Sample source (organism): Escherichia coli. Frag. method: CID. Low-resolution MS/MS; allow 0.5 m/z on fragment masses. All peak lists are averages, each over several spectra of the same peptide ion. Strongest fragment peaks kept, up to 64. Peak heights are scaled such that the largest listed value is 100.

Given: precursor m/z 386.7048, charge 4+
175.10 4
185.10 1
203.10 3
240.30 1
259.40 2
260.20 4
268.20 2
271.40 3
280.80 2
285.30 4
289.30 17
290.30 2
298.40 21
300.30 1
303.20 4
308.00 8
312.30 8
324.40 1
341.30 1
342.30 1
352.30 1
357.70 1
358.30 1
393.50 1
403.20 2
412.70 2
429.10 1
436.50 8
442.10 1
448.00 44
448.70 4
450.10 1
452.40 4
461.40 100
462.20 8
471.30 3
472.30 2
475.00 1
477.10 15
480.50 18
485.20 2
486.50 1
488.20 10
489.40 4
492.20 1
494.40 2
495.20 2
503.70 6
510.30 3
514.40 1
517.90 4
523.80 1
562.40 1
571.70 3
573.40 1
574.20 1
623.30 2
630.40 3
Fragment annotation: y3 403.20, y6 630.40, y9^2+ 461.40, y9^3+ 308.00, y10^2+ 517.90, y13^3+ 448.00, b2 203.10, b3 260.20, b5 510.30, b6^2+ 312.30, y14^3+ or b10-H2O^2+ 477.10
Leading candidate: DSGHLIPGHGGILDR 0.99
Modified residues: none
Chemical formula: C66H106N22O21
Share of listed intensity explained: 54%
Bond coverage: 6 of 14
Source protein: Phosphatidate cytidylyltransferase (cdsA, P0ABG1)
Order not fixed by the main ion series: D1-S2, H4-L5, P7-H9, G10-I12, L13-R15